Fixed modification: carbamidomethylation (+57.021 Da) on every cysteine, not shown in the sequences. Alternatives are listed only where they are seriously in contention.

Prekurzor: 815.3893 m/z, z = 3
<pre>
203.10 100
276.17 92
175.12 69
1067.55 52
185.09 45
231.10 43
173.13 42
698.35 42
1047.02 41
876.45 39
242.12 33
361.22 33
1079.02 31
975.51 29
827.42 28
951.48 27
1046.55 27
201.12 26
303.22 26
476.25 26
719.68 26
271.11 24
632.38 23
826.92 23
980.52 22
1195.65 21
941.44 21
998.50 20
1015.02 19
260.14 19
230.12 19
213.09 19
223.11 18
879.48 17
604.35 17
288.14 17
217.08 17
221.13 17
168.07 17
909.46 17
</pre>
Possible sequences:
1. WTPYM(+15.99)KDIM(+15.99)EAAVEDKLDTR (0.90)
PTMs: oxidation on M5 and oxidation on M9
Molecular formula: C106H166N26O36S2
Monoisotopic mass: 2443.1399 Da
Precursor mass error: +2.5 ppm
Cleavages seen: 7 of 19
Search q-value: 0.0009
Protein: Sec1-like protein (O62547)
Location: 480-499
Neutral mass: 2443.146 Da
Order not shown by the fragments: W1-T2, P3-A11, E14-D15, K16-D18
Fragment ions:
* 276.17 = y2
* 175.12 = y1
* 1047.02 = y18-CH4SO++
* 876.45 = y7
* 1079.02 = y18++
* 975.51 = y8
* 1046.55 = y9
* 719.68 = y18+++
* 632.38 = y5
* 260.14 = a2
* 288.14 = b2

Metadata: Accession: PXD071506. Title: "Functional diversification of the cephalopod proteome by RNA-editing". Species in the dataset: Homo sapiens and Doryteuthis pealeii. Digestion: trypsin. Fragmentation was carried out by HCD, with Orbitrap Exploris 480 as the instrument.